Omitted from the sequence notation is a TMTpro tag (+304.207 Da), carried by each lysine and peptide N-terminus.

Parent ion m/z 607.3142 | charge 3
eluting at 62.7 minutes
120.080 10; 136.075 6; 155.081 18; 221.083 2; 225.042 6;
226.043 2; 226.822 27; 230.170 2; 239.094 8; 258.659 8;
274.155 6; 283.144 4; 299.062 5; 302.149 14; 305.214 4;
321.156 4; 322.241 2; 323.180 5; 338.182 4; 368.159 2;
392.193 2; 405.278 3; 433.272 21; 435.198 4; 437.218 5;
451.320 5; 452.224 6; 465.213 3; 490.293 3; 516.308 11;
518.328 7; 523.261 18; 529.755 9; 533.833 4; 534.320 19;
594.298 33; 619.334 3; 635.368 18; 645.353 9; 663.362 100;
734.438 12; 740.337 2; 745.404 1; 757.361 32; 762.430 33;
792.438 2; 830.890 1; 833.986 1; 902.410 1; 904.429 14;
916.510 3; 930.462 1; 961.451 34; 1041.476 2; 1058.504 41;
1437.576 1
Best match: QTEVPGFYAANYR 99%
PTMs: only the fixed ones
Formula: C77[13C]7H123N19[15N]2O24
Theoretical neutral mass: 1818.9225 Da
Share of listed intensity explained: 81%
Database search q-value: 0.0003
Order taken from the database: Y12-R13
Peak assignments:
120.080 → Imm-F
136.075 → Imm-Y
155.081 → internal PG
302.149 → internal PGF
305.214 → cleaved tag
321.156 → y2-NH3
338.182 → y2
368.159 → internal GFY
405.278 → a1
433.272 → b1
435.198 → y3-NH3
452.224 → y3
465.213 → internal PGFY
516.308 → b2-H2O
523.261 → y4
529.755 → y9(2+)
534.320 → b2
594.298 → y5
635.368 → a3
645.353 → b3-H2O
663.362 → b3
734.438 → a4
740.337 → y6-NH3
745.404 → b4-NH3
757.361 → y6
762.430 → b4
904.429 → y7
916.510 → b6
961.451 → y8
1041.476 → y9-NH3
1058.504 → y9

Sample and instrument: Digested with trypsin. The experiment used Orbitrap Fusion Lumos as its mass spectrometer.